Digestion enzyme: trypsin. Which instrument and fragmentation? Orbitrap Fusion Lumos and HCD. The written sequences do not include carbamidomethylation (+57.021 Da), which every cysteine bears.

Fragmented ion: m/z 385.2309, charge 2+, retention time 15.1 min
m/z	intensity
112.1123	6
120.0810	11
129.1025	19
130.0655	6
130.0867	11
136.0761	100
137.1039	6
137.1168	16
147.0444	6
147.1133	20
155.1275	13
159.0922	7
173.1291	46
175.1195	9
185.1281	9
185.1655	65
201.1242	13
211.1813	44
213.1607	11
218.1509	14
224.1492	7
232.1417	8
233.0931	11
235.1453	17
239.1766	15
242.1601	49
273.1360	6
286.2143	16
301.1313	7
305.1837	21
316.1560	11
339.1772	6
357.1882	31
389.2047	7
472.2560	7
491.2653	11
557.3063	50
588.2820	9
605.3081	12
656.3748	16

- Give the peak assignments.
  y1 = 155.13 | y2 = 242.16 | y3 = 357.19 | y5 = 557.31 | y6 = 656.37 | b2 = 213.16 | y1-H2O = 137.12 | y2-H2O = 224.15 | y3-H2O = 339.18 | a2 = 185.17

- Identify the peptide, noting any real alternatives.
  {"LVSIDSK[Label:13C(6)15N(2)]": 0.99}

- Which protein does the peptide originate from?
  Filamin-A (FLNA, P21333), residues 121 to 127; the same sequence is also encoded elsewhere (other genes: 2).

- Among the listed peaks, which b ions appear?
  b2.

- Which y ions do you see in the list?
  y1, y2, y3, y5 and y6.